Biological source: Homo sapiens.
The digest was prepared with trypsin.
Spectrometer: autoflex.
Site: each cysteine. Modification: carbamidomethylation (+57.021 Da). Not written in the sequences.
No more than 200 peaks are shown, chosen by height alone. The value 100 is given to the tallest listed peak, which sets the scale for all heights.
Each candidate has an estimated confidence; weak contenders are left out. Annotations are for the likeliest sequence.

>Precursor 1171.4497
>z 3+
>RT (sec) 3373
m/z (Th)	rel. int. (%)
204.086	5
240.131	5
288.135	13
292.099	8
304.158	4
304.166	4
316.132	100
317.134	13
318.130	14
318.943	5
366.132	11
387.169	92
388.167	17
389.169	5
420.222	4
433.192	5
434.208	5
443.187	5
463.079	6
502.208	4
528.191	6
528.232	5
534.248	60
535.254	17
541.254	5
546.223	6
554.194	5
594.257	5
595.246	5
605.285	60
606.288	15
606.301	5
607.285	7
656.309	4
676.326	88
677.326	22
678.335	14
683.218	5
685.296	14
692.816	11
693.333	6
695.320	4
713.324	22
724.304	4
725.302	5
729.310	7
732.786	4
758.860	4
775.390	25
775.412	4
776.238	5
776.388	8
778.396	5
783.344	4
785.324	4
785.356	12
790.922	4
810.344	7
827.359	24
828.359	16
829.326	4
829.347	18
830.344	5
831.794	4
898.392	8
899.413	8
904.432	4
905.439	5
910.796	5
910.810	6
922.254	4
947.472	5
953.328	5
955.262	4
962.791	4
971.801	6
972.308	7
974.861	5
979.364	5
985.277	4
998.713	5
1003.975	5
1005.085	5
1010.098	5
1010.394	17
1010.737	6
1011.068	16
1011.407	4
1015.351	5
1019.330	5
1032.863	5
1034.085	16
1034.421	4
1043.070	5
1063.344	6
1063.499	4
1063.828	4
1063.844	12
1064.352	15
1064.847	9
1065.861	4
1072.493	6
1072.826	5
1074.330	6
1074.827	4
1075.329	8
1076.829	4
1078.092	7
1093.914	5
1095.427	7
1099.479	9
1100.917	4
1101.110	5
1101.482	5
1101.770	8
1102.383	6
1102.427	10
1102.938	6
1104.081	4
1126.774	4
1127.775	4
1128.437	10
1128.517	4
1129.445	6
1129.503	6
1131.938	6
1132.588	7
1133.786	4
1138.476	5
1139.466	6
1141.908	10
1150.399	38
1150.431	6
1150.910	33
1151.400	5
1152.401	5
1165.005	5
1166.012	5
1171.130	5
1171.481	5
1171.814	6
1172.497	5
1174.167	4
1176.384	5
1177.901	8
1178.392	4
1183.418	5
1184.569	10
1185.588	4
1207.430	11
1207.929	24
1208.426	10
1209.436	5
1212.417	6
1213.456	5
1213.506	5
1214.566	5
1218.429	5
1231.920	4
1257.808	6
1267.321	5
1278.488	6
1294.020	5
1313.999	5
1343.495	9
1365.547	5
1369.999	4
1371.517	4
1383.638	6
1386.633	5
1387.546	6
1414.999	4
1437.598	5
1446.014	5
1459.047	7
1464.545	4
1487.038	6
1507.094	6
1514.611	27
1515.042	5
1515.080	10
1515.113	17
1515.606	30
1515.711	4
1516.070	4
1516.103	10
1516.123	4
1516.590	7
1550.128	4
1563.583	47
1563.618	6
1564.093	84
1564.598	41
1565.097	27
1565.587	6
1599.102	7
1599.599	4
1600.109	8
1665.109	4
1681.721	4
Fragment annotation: 304.158 [y2 +ER], 534.248 [y4 +TE], 605.285 [y5 +A], 676.326 [y6 +A], 775.390 [y7 +V], 904.432 [y8 +E], 971.801 [y16^2], 1150.399 [y19^2 +PFL], 1207.430 [y20^2 +N], 1313.999 [y23^2 +GGV], 1515.042 [y29^2], 1563.583 [y30^2 +P], 1599.102 [y31^2 +A], 316.132 [b3 +[Acetyl]-AAM], 387.169 [b4 +A], 685.296 [b8], 829.347 [b10 +GS], 1099.479 [b14], 1213.506 [b15 +N], 962.791 [y16-H2O^2], 979.364 [y17-H3PO4^2], 1019.330 [y17-H2O^2], 1141.908 [y19-NH3^2], 1365.547 [y26-H3PO4^2], 1514.611 [y30-H3PO4^2], 1550.128 [y31-H3PO4^2], 724.304 [b9-H2O], 288.135 [a3], 443.187 [internal PGGSGS], 317.134 [b3+i], 535.254 [y4+i], 606.288 [y5+i], 677.326 [y6+i], 678.335 [y6+2i], 776.388 [y7+i], 830.344 [b10+i], 905.439 [y8+i], 972.308 [y16^2+i], 1150.910 [y19^2+i], 1207.929 [y20^2+i], 1208.426 [y20^2+2i], 1515.113 [y30-H3PO4^2+i], 1515.606 [y30-H3PO4^2+2i], 1516.103 [y30-H3PO4^2+3i], 1564.093 [y30^2+i], 1564.598 [y30^2+2i], 1565.097 [y30^2+3i], 1599.599 [y31^2+i], 1600.109 [y31^2+2i]
Rank 1: [Acetyl]-AAMAPGGSGSGGGVNPFLS[Phospho]DS[Phospho]DEDDDEVAATEER
ID confidence: high
PTMs: acetylation on the N-terminus, phosphorylation on S19 and phosphorylation on S21 | Elemental formula: C135H208N38O66P2S | Mass error: -0.3 ppm | Backbone bonds with an ion: 15 of 33 | Taxon: Homo sapiens | Residues whose order the peaks leave open: A1-M3, G6-S8, G9-S10, G12-V14, P16-L18, S19-D26, T31-E32, E33-R34